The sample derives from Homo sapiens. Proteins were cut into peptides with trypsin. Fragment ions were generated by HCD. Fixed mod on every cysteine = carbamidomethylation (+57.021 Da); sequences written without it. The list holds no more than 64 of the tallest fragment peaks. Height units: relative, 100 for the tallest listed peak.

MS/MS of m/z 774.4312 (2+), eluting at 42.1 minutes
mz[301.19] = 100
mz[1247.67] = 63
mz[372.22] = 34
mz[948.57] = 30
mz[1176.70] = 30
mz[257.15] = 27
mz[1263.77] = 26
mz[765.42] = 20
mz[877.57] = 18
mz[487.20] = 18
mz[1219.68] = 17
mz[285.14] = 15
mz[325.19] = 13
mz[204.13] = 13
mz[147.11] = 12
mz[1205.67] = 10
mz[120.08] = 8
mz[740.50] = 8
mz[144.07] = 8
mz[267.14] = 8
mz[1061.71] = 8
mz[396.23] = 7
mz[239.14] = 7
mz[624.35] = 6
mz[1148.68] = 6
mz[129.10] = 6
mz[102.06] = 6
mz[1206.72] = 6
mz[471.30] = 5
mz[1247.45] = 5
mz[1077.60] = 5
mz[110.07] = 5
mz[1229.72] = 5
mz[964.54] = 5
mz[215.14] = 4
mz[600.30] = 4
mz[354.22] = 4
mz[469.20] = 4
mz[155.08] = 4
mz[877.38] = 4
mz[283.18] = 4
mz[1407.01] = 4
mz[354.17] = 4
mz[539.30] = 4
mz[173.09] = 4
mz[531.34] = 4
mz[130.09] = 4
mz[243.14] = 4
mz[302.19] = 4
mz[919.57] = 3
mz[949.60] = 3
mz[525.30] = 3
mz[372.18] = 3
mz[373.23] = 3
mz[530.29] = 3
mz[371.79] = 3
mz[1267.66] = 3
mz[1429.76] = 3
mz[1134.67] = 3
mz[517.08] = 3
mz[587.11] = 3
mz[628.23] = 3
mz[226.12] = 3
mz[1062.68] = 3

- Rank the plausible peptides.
  - [Acetyl]-ELSDIAHRIVAPGK [99%]

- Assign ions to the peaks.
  [(102.06, "E immonium"), (110.07, "H immonium"), (129.10, "y1-H2O+"), (130.09, "y1-NH3+"), (144.07, "a1+"), (147.11, "y1+"), (155.08, "internal PG"), (204.13, "y2+"), (226.12, "internal APG"), (257.15, "a2+"), (267.14, "b2-H2O+"), (283.18, "y3-H2O+"), (285.14, "b2+"), (301.19, "y3+"), (325.19, "internal VAPG"), (354.17, "b3-H2O+"), (372.18, "b3+"), (372.22, "y4+"), (469.20, "b4-H2O+"), (487.20, "b4+"), (530.29, "b9-H2O++"), (531.34, "y10++"), (539.30, "b9++"), (600.30, "b5+"), (765.42, "precursor-H2O++"), (948.57, "y9+"), (1176.70, "y11+"), (1219.68, "a11+"), (1247.67, "b11+")]

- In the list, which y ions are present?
  y1, y2, y3, y4, y9, y10 and y11.

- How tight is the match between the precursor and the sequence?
  Expected m/z 774.4306; deviation +0.7 ppm.

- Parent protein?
  Fructose-bisphosphate aldolase A (ALDOA, P04075), residues 15 to 28.

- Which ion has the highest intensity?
  m/z 301.19 is assigned as y3+, that is, the last 3 residues (PGK), charge 1+.